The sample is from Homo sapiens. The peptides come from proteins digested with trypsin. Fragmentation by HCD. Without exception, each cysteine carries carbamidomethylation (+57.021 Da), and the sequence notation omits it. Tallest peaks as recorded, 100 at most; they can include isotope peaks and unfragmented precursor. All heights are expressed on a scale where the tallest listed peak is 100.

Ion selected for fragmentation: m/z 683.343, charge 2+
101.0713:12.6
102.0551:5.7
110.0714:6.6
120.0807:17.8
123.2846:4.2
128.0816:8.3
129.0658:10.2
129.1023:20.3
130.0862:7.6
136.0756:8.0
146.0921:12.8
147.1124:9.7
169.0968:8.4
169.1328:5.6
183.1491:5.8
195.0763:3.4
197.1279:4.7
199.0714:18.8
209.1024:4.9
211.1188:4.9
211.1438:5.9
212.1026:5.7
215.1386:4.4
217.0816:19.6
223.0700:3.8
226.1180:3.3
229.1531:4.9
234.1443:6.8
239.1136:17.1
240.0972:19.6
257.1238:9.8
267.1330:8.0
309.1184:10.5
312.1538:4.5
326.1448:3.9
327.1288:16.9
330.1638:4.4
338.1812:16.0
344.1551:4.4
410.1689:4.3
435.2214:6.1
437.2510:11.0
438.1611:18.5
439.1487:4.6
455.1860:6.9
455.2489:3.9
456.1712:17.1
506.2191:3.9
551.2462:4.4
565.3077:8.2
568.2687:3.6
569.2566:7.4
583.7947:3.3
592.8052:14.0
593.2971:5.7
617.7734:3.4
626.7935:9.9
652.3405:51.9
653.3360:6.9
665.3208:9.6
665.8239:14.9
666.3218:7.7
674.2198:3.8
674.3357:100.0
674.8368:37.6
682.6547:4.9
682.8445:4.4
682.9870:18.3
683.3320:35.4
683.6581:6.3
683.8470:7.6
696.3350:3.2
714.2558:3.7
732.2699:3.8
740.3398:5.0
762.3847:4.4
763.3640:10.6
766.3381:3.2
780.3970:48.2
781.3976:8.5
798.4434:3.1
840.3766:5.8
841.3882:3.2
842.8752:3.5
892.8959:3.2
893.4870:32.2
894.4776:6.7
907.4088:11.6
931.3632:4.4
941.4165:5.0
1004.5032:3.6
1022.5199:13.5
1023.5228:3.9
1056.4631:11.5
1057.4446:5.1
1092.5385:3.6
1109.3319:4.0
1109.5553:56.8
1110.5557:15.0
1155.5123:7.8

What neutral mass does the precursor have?
1364.671 Da = 2 × (m/z − 1.00728).

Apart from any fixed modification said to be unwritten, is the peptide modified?
No reportable modification.

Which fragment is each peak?
338.1812 is y2; 437.2510 is y3; 565.3077 is y4; 652.3405 is y5; 780.3970 is y6; 893.4870 is y7; 1022.5199 is y8; 1109.5553 is y9; 257.1238 is b2; 344.1551 is b3; 592.8052 is b10²⁺; 762.3847 is y6-H2O; 763.3640 is y6-NH3; 1092.5385 is y9-NH3; 239.1136 is b2-H2O; 240.0972 is b2-NH3; 326.1448 is b3-H2O; 327.1288 is b3-NH3; 455.1860 is b4-H2O; 456.1712 is b4-NH3; 568.2687 is b5-H2O; 569.2566 is b5-NH3; 696.3350 is b6-H2O; 583.7947 is b10-H2O²⁺; 101.0713 is a1; 674.3357 is parent-H2O²⁺; 199.0714 is int SE-H2O; 217.0816 is int SE; 312.1538 is int SEL-H2O; 330.1638 is int SEL; 102.0551 is Imm-E; 136.0756 is Imm-Y; 674.8368 is parent-H2O²⁺ iso1; 781.3976 is y6 iso1; 1023.5228 is y8 iso1; 1110.5557 is y9 iso1

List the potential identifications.
QQSELQSQVRY
Reliability: firm